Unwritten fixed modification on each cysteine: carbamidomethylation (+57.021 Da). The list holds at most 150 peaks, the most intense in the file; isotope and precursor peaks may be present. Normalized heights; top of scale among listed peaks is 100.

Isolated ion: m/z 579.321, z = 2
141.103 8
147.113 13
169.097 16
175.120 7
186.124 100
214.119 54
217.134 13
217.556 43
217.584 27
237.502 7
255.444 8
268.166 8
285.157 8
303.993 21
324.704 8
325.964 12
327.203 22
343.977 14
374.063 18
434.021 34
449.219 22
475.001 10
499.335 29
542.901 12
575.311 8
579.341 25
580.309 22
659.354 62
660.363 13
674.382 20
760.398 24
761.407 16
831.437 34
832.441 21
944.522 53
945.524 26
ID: NVLATPIMNGK (prob. 0.99)
Modified residues: none
Elemental formula: C50H88N14O15S
Theoretical neutral mass: 1156.6274 Da
Backbone bonds with an ion: 6 of 10
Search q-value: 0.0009
Protein match: Phosphodiesterase (pde6a, Q800E7)
Observed mass: 1156.627 Da
Interpreted peaks: 147.113: y1 +K | 449.219: y4 +MNG | 659.354: y6 +PI | 760.398: y7 +T | 831.437: y8 +A | 944.522: y9 +L | 214.119: b2 +NV | 327.203: b3 +L | 186.124: a2 | 660.363: y6 M+1 | 761.407: y7 M+1 | 832.441: y8 M+1 | 945.524: y9 M+1

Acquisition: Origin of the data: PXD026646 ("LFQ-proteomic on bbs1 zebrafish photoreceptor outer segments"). The analysed material came from Danio rerio. Digestion enzyme: trypsin. Tandem mass spectra were obtained on Q Exactive HF by means of HCD fragmentation.